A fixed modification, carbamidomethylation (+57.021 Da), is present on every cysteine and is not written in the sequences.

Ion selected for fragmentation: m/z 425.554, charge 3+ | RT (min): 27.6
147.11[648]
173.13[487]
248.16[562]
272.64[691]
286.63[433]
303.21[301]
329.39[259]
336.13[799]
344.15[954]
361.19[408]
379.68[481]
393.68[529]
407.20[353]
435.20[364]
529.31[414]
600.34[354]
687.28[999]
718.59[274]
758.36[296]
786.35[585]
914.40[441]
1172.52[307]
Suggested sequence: [Glu->pyro-Glu]-ESHVHDVQITK (likely, 70%); or other (unlikely, 30%)
Measured neutral mass: 1273.640 Da
Annotated peaks: 147.11 y1 +K | 248.16 y2 +T | 336.13 b3 +[Glu->pyro-Glu]-ESH | 435.20 b4 +V | 286.63 b5(2+) +H | 687.28 b6 +D | 344.15 b6(2+) | 786.35 b7 +V | 393.68 b7(2+) | 914.40 b8 +Q | 758.36 a7

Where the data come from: Sample species: Cupriavidus metallidurans CH34. Sample details: medium: Tris-buffered mineral salt medium with sodium gluconate. Enzymatic digestion was performed using trypsin. The instrument in this experiment was Orbitrap Exploris 480; ions were fragmented by HCD.